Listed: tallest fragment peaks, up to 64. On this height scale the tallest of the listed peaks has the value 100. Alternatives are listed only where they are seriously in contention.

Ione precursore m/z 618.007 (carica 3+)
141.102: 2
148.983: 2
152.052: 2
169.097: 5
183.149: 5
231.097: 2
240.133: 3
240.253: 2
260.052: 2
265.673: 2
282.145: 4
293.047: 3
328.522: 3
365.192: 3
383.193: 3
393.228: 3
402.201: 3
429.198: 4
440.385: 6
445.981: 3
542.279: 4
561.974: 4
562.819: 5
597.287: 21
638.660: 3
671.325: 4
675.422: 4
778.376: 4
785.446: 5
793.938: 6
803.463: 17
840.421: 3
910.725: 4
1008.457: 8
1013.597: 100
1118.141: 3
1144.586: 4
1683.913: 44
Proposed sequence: PAPTTEIEPIEAQSLKK
Estimated confidence: fairly high
Modified residues: none | Molecular formula: C82H138N20O28 | Share of listed intensity explained: 74% | Backbone bonds with an ion: 5 of 16 | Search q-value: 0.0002
Fragment matches: a2 (141.102) | b2 (169.097) | internal TE (231.097) | y7-H2O^2+ (393.228) | internal PTTE (429.198) | internal PTTEI (542.279) | y15^3+ (561.974) | y10-H2O^2+ (562.819) | b6 (597.287) | internal PTTEIE (671.325) | y7-H2O (785.446) | y14^2+ (793.938) | y7 (803.463) | y9 (1013.597) | y15 (1683.913)

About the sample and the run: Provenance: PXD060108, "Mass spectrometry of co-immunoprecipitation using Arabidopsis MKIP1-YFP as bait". Biological source: Arabidopsis thaliana. Protein cleavage by trypsin. Mass spectrometer: Q Exactive. Fragment peaks have been charge-reduced to 1+ wherever their charge could be determined.